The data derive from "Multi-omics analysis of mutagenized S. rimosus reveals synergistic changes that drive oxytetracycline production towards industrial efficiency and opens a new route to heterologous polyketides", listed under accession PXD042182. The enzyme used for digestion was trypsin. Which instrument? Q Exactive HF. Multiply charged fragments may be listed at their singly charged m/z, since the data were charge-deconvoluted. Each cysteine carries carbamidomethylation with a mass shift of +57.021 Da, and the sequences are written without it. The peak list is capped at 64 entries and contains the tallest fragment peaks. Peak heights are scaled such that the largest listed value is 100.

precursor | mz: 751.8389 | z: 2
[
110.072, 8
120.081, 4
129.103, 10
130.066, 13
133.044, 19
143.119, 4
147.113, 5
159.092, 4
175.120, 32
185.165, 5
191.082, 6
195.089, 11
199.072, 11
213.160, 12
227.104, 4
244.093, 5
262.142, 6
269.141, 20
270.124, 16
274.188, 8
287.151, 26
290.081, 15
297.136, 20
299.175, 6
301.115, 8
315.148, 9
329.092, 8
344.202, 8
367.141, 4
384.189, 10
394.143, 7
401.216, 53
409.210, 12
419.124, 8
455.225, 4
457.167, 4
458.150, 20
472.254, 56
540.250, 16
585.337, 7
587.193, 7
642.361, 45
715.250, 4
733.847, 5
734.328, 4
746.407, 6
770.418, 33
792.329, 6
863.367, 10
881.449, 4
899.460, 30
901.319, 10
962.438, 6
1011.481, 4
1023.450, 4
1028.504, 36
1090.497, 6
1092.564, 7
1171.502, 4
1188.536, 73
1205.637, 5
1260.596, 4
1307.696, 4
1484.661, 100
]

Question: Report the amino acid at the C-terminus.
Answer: Arginine, symbol R.

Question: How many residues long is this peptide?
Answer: The peptide is 12 residues long.

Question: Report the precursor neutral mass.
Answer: First m/z − 1.00728, then × 2: 1501.663 Da.

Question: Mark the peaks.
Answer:
133.044 → immonium C(cam)
159.092 → immonium W
175.120 → y1
227.104 → internal PE
287.151 → a2
290.081 → internal CE
297.136 → b2-H2O
299.175 → internal QGI
315.148 → b2
384.189 → y3-NH3
401.216 → y3
419.124 → internal CEE
455.225 → y4-NH3
457.167 → b3-H2O
458.150 → b3-NH3
472.254 → y4
585.337 → y5
587.193 → b4-NH3
642.361 → y6
715.250 → b5-H2O
770.418 → y7
881.449 → y8-H2O
899.460 → y8
901.319 → b7-NH3
1011.481 → y9-NH3
1028.504 → y9
1171.502 → y10-NH3
1188.536 → y10

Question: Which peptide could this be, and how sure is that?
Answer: QWCEEQGIAPER
Confidence: 0.99

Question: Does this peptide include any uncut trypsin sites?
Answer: None.

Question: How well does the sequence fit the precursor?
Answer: Theoretical m/z = 751.8383, thus error = +0.8 ppm.

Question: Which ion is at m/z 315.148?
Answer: The peak at m/z 315.148 belongs to b2, i.e. the first 2 residues (QW), charge 1+.

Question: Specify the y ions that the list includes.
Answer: y1, y3, y4, y5, y6, y7, y8, y9 and y10.